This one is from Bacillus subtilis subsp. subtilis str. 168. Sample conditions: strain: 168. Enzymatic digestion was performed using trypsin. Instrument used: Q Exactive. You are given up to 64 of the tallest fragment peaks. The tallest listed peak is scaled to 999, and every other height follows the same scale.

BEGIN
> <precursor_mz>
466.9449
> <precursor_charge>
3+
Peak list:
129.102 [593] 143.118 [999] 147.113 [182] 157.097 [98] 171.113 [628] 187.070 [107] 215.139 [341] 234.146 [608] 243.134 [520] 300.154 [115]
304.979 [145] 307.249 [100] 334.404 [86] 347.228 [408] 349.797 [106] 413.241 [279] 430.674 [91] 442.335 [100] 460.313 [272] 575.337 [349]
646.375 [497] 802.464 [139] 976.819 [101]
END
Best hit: AVLELAGVADILSK - confident
Molecular formula: C63H111N15O20
Error: -0.1 ppm
Share of listed intensity explained: 89%
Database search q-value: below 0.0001
Protein match: Small ribosomal subunit protein uS5 (rpsE, P21467)
Residues: 113-126
Taxon: Bacillus subtilis
Observed mass: 1397.813 Da
Order not shown by the fragments: A1-V2, L3-E4, L5-A6, G7-V8
Fragment matches: 147.113 [y1], 234.146 [y2], 347.228 [y3], 460.313 [y4], 575.337 [y5], 646.375 [y6], 802.464 [y8], 171.113 [b2], 413.241 [b4], 129.102 [y1-H2O], 143.118 [a2], 157.097 [internal GV], 187.070 [internal AD], 215.139 [internal LE-CO], 243.134 [internal LE], 300.154 [internal ADI]